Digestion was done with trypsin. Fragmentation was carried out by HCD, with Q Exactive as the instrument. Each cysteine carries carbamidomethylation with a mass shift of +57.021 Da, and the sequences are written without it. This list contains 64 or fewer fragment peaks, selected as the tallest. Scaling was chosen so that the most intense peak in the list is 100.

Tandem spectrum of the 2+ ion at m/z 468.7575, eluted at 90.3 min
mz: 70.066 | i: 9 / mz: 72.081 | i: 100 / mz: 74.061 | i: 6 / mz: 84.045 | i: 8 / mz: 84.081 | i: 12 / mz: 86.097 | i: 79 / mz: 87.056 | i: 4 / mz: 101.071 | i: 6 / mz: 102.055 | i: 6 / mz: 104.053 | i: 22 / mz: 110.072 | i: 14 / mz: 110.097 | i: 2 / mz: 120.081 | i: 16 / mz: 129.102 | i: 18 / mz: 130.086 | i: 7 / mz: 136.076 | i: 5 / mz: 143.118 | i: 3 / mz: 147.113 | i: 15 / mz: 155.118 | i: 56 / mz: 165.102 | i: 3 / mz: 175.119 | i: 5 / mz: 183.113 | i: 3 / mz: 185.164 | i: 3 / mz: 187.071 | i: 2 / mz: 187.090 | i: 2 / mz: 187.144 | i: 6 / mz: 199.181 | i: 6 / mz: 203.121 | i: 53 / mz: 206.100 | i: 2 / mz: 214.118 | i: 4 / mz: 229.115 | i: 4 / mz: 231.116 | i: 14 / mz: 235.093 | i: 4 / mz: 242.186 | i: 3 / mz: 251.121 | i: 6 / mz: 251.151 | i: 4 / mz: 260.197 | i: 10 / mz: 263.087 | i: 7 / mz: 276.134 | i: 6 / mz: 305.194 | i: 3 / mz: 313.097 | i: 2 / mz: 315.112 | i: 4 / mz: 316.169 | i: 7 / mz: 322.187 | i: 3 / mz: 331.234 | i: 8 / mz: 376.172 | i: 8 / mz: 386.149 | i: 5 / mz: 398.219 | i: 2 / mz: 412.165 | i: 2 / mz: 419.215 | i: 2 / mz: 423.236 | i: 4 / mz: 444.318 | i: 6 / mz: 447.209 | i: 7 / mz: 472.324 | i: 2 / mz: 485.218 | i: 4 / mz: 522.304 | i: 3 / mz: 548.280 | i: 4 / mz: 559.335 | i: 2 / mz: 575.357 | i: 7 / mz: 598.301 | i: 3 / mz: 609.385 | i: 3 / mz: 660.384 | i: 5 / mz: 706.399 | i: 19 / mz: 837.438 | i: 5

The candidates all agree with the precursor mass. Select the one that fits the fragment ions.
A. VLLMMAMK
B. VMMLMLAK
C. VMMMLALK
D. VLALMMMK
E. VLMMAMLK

It is C, VMMMLALK.

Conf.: confident, 99%
Peak assignments:
ion	m/z
imm. V	72.08
imm. K-NH3	84.08
imm. L/I	86.10
imm. M	104.05
y1-H2O	129.10
y1-NH3	130.09
y1	147.11
a2	203.12
b2	231.12
internal MM-CO	235.09
y2-H2O	242.19
y2	260.20
internal MM	263.09
internal MLA	316.17
y3	331.23
internal MML	376.17
y4	444.32
internal MMLA	447.21
y5	575.36
y6	706.40
y7	837.44